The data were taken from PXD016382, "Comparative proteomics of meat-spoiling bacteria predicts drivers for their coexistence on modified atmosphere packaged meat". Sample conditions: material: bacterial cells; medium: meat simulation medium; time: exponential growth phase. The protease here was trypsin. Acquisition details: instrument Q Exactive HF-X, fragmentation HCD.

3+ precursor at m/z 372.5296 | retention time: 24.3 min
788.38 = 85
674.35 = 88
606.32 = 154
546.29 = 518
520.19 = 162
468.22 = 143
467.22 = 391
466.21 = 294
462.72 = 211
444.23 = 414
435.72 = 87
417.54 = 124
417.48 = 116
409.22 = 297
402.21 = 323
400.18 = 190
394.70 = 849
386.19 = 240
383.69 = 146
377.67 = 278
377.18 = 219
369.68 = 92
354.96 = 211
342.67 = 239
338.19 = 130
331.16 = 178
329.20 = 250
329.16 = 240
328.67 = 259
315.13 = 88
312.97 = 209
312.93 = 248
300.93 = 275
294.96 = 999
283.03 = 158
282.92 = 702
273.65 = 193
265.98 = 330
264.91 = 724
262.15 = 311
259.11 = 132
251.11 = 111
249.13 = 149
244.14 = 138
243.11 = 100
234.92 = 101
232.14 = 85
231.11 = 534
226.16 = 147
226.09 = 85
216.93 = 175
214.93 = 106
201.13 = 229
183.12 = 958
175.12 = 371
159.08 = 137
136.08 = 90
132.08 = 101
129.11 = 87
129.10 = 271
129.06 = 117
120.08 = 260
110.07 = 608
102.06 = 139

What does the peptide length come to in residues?
9 residues long.

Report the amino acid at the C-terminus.
The residue is arginine (R).

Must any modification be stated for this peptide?
Modifications to report: none.

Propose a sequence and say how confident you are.
EVVNQHAYR (99%)

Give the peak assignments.
102.06: a1; 110.07: H immonium; 129.11: R immonium; 136.08: Y immonium; 175.12: y1; 201.13: a2; 273.65: y4++; 329.16: y5-NH3++; 338.19: y2; 386.19: y6-NH3++; 394.70: y6++; 409.22: y3; 435.72: y7-NH3++; 444.23: y7++; 462.72: b8-NH3++; 546.29: y4; 674.35: y5; 788.38: y6